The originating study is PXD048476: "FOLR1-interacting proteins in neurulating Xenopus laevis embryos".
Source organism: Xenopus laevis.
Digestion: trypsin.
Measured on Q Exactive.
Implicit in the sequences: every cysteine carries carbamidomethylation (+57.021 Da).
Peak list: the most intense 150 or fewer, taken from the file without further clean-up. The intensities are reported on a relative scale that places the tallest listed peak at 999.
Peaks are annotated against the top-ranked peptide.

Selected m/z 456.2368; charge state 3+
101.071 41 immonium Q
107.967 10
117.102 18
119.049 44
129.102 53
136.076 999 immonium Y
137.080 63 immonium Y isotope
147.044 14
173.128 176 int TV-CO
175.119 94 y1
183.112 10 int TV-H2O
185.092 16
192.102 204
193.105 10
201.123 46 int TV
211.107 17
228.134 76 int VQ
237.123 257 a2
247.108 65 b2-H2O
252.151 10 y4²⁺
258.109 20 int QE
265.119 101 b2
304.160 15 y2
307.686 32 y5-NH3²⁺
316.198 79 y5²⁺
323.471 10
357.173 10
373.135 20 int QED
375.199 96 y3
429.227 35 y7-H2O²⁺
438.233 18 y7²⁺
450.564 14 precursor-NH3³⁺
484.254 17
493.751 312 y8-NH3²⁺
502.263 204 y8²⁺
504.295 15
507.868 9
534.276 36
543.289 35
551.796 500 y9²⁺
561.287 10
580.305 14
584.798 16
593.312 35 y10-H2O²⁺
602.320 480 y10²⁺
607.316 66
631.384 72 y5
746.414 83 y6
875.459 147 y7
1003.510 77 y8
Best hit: YTVQEDKKAER - secure
Modified residues: none | Calculated monoisotopic mass: 1365.6888 Da | Precursor neutral mass: 1365.689 Da | Order not shown by the fragments: none